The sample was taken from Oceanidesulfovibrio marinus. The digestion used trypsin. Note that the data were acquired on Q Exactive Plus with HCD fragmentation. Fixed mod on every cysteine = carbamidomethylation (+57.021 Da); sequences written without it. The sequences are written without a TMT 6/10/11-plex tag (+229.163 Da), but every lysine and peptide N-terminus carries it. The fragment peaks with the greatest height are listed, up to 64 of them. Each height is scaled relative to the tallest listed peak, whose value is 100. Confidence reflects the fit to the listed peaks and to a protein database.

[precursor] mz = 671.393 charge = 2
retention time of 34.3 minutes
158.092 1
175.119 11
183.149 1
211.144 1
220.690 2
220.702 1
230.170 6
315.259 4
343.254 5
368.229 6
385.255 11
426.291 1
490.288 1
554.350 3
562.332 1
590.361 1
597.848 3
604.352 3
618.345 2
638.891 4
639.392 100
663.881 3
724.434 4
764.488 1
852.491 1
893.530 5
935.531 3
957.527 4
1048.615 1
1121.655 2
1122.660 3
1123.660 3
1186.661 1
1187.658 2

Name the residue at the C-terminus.
R = arginine.

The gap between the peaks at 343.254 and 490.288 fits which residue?
A difference of 147.034 is observed; it matches methionine (M) with oxidation, residue mass 147.035.

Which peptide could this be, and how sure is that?
LM(ox)QPLEPLR
Confidence: very high, 99%
Could also be: nothing close

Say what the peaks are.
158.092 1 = y_1-NH3
175.119 11 = y_1
183.149 1 = unknown
211.144 1 = unknown
220.690 2 = unknown
220.702 1 = unknown
230.170 6 = intact tag
315.259 4 = a_1
343.254 5 = b_1
368.229 6 = y_3-NH3
385.255 11 = y_3
426.291 1 = b_2-CH4SO
490.288 1 = b_2
554.350 3 = b_3-CH4SO
562.332 1 = unknown
590.361 1 = unknown
597.848 3 = unknown
604.352 3 = unknown
618.345 2 = b_3
638.891 4 = unknown
639.392 100 = p-CH4SO²⁺
663.881 3 = unknown
724.434 4 = y_6
764.488 1 = b_5-CH4SO
852.491 1 = y_7
893.530 5 = b_6-CH4SO
935.531 3 = y_8-CH4SO
957.527 4 = b_6
1048.615 1 = unknown
1121.655 2 = unknown
1122.660 3 = unknown
1123.660 3 = unknown
1186.661 1 = unknown
1187.658 2 = unknown

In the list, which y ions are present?
y1, y3, y6 and y7.